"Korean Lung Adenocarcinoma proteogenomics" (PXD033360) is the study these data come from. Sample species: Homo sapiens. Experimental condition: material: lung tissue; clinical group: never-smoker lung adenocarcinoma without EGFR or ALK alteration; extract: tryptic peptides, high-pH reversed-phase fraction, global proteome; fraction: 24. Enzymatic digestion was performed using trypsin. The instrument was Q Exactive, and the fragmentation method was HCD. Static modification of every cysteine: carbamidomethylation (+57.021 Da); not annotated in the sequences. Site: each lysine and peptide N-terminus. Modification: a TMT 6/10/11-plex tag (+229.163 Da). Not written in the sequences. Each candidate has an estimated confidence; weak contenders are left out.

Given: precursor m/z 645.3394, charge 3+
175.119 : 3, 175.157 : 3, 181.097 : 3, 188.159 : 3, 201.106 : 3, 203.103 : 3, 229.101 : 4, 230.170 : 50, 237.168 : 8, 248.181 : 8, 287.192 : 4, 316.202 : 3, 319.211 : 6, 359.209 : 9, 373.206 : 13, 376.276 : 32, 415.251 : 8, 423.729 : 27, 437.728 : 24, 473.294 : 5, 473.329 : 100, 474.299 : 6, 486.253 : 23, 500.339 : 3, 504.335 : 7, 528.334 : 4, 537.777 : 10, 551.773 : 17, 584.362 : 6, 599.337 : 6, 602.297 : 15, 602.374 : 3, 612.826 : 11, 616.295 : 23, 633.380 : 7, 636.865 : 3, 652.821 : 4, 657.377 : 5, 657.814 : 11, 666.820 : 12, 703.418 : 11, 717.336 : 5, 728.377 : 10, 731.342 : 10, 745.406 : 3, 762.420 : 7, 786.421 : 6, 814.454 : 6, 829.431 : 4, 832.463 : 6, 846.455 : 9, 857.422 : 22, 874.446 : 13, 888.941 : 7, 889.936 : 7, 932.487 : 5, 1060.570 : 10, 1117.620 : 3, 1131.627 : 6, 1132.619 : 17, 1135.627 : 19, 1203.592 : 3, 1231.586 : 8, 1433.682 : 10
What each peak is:
m/z 376.276: y1+
m/z 473.329: y2+
m/z 237.168: y2++
m/z 602.374: y3+
m/z 703.418: y4+
m/z 832.463: y5+
m/z 359.209: b1+
m/z 745.406: b4+
m/z 373.206: b4++
m/z 874.446: b5+
m/z 437.728: b5++
m/z 486.253: b6++
m/z 551.773: b7++
m/z 1231.586: b8+
m/z 616.295: b8++
m/z 666.820: b9++
m/z 731.342: b10++
m/z 584.362: y3-H2O+
m/z 814.454: y5-H2O+
m/z 599.337: b3-NH3+
m/z 728.377: b4-NH3+
m/z 857.422: b5-NH3+
m/z 657.814: b9-H2O++
m/z 846.455: a5+
m/z 1203.592: a8+
m/z 201.106: internal PM-CO
m/z 229.101: internal PM
m/z 230.170: tag ion
Best hit: ERTEEPMETEPK
Assignment confidence: 0.99
Mods: only the fixed ones
Calculated mass: 1932.9868 Da
Precursor error: +4.9 ppm
Explained intensity: 64%
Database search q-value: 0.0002
Protein match: Chromodomain-helicase-DNA-binding protein 4 (CHD4, Q14839)
Position in protein: 1625-1636
Protein's organism: Homo sapiens
Residues whose order the peaks leave open: R2-E4
Probable second peptide in the scan: GQIEEQK, 2+, precursor 645.38. Ions: b2+ 415.251, y2+ 504.335, b3+ 528.334, y3+ 633.380, b4+ 657.377, y4+ 762.420, b5+ 786.421